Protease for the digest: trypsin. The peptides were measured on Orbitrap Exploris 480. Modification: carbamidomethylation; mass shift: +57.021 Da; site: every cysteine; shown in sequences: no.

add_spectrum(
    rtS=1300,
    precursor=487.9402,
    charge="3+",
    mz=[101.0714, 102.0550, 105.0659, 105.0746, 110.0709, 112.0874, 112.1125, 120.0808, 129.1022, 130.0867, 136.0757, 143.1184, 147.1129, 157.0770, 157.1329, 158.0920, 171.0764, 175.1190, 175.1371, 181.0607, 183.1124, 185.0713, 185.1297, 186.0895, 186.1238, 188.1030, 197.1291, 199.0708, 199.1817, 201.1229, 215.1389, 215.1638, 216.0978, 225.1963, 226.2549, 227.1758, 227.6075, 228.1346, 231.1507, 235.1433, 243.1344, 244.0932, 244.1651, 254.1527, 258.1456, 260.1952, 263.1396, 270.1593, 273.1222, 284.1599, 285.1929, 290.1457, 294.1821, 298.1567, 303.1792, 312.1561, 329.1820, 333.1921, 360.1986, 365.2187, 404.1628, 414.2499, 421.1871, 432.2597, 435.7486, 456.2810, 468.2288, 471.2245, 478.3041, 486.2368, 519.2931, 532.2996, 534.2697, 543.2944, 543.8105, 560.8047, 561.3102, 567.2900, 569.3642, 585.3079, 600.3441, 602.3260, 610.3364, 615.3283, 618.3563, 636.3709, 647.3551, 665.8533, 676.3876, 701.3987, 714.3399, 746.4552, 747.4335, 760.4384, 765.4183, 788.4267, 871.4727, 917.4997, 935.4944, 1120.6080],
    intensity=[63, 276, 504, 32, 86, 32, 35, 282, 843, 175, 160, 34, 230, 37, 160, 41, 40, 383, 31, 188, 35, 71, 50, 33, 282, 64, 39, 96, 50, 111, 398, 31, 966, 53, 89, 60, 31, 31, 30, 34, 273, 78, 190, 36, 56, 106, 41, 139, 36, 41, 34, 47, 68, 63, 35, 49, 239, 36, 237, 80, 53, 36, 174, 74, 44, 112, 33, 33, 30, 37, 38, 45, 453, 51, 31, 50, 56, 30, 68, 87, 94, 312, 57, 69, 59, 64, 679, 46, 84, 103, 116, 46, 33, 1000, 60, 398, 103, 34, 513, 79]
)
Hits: {"IEVGKFSVLEGQR": "99%"}
Modifications: none
Chemical formula: C65H108N18O20
Theoretical neutral mass: 1460.7987 Da
Mass error: +0.0 ppm
Matched intensity: 30%
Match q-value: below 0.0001
Order not fixed by the main ion series: I1-E2, L9-E10
Annotation:
mz,ion
935.49,y8
215.14,a2
788.43,y7
175.12,y1
602.33,y5
120.08,F immonium
102.06,E immonium
243.13,b2
329.18,b6-NH3(2+)
360.20,y3
701.40,y6
1120.61,y10
432.26,int. VGKF
101.07,Q immonium
610.34,y11(2+)
561.31,y10(2+) isotope
543.29,b10-NH3(2+)
560.80,y10(2+)
665.85,y12-H2O(2+)
532.30,y9(2+)
158.09,y1-NH3
333.19,int. GKF
303.18,y2
285.19,int. VGK
112.09,R-NH3 immonium
Apparently also in the isolation window: KEVVLEEGTIAFK (3+), giving y1 147.11, b2 258.15, y2 294.18, y3 365.22, b4 456.28, y4 478.30, b5 569.36, y6 636.37, y7 765.42